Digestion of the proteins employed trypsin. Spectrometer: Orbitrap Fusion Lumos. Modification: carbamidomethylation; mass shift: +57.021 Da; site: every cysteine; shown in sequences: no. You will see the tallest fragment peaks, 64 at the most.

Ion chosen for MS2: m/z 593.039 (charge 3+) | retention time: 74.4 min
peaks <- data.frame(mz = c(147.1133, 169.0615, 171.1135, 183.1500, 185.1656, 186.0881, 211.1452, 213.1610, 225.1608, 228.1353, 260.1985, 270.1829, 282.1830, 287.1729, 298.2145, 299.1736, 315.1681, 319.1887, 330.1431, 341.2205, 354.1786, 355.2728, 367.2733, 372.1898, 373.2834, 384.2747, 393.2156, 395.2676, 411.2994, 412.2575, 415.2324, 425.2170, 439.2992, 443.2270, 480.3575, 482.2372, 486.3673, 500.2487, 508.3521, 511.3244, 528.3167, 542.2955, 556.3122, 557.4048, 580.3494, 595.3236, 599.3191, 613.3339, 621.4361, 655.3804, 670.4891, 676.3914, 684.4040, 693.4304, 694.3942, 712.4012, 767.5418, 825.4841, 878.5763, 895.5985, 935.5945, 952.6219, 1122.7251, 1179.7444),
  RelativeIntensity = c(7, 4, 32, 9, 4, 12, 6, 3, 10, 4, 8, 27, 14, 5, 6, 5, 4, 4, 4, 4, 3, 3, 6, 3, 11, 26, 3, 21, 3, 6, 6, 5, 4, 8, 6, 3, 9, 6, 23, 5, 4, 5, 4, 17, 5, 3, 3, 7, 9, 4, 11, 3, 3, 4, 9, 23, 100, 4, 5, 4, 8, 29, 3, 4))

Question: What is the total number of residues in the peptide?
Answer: Number of residues: 19.

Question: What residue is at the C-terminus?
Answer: It is lysine (K).

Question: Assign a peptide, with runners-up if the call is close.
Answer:
  VAVLGASGGIGQPLALLLK (very strong)

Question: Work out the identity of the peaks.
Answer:
y1	147.1133
y2	260.1985
y3	373.2834
y4	486.3673
y5	557.4048
y6	670.4891
y7	767.5418
y7++	384.2747
y8	895.5985
y9	952.6219
y11	1122.7251
y12	1179.7444
b2	171.1135
b3	270.1829
b6	511.3244
b8	655.3804
b9	712.4012
b10	825.4841
y3-H2O	355.2728
y8-NH3	878.5763
y9-NH3	935.5945
b7-H2O	580.3494
b9-H2O	694.3942
a9	684.4040
internal-PL-CO	183.1500
internal-VL-CO	185.1656
internal-GQ	186.0881
internal-PL	211.1452
internal-VL	213.1610
internal-GGI	228.1353
internal-PLA	282.1830
internal-LAL	298.2145
internal-IGQ	299.1736
internal-SGGI	315.1681
internal-AVLG	341.2205
internal-PLAL	395.2676
internal-LALL	411.2994
internal-PLALL	508.3521
internal-PLALLL	621.4361

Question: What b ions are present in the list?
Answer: b2, b3, b6, b8, b9 and b10.

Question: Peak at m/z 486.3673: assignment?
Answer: m/z 486.3673 corresponds to y4, i.e. the last 4 residues (LLLK), charge 1+.

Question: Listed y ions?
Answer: y1, y2, y3, y4, y5, y6, y7, y8, y9, y11 and y12.